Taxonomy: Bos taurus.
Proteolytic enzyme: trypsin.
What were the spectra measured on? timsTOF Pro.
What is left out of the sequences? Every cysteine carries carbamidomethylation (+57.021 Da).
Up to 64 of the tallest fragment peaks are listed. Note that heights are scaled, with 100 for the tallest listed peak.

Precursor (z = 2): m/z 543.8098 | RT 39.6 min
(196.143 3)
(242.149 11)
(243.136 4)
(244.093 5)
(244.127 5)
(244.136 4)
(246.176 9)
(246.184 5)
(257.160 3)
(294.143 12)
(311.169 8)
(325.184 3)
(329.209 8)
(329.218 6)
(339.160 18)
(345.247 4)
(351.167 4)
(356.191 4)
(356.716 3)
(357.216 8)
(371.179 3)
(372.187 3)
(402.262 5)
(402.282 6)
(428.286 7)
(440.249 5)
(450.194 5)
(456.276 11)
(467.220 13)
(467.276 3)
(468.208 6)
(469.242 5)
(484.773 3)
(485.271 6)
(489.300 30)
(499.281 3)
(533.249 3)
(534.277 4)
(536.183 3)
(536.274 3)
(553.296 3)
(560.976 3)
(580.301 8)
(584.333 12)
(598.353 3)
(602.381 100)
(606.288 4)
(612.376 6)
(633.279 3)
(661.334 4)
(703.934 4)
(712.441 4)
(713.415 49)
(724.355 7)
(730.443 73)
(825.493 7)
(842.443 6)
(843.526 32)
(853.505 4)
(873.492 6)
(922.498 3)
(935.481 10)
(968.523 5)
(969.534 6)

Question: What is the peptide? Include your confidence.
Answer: ENLQLSGVVK
ID confidence: confident
Runners-up: none

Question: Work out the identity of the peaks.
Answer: y6 = 602.381, y7 = 730.443, y7-NH3 = 713.415, y8 = 843.526, y5 = 489.300, b3-H2O = 339.160, b4-H2O = 467.220, int(LQ) = 242.149, b5-H2O = 580.301, y7-NH3^2 = 357.216, b7-H2O = 724.355, b4-NH3 = 468.208, int(SGV) = 244.127, b2 = 244.093, y2 = 246.184, y3 = 345.247, y7-H2O = 712.441, int(NLQ) = 356.191, y7-H2O^2 = 356.716, b9-H2O = 922.498

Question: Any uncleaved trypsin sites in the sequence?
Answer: It has none.

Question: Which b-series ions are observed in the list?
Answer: b2.

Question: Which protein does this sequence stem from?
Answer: Ladinin-1 (A0AAA9RYM6), residues 306 to 315.

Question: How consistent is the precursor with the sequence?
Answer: The error is -2.8 ppm relative to the theoretical m/z of 543.8113.